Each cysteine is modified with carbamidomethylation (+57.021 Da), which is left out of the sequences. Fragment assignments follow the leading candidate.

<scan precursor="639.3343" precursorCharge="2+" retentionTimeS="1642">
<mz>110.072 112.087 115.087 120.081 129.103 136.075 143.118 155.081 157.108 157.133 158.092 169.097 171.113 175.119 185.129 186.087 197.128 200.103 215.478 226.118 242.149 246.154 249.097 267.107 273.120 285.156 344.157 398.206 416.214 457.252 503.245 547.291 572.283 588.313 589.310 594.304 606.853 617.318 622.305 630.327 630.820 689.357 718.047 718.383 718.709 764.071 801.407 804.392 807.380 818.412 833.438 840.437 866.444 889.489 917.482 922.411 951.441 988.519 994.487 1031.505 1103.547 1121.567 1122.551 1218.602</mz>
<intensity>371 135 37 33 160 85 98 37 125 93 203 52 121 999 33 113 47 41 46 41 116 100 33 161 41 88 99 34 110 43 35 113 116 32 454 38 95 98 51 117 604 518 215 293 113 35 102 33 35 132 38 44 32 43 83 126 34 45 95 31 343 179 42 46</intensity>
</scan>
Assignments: 175.119 -> y1 +R, 588.313 -> y6, 689.357 -> y7 +T, 804.392 -> y8 +D, 951.441 -> y9 +F, 1121.567 -> y11 +AV, 589.310 -> b5, 818.412 -> b8 +TAG, 917.482 -> b9 +V, 988.519 -> b10 +A, 1103.547 -> b11 +D, 157.108 -> y1-H2O, 158.092 -> y1-NH3, 273.120 -> y2-NH3, 344.157 -> y3-NH3, 457.252 -> b4-NH3, 572.283 -> b5-NH3, 889.489 -> a9, 630.327 -> prec-H2O++, 630.820 -> prec-NH3++, 143.118 -> internal AV-CO, 171.113 -> internal AV, 112.087 -> Imm-R-NH3, 120.081 -> Imm-F
Proposed sequence: RAVFDTAGVADR (confident)
Modified residues: none
Calculated monoisotopic mass: 1276.6524 Da
Matched intensity: 57%
Bond coverage: 9 of 11
Protein's organism: Frankia alni
Observed mass: 1276.654 Da
Order not fixed by the main ion series: A2-V3, A7-G8

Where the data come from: The sample is from Frankia alni ACN14a. Recorded for this sample: strain: ACN14a. Digestion: trypsin. The measurements were made on Q Exactive.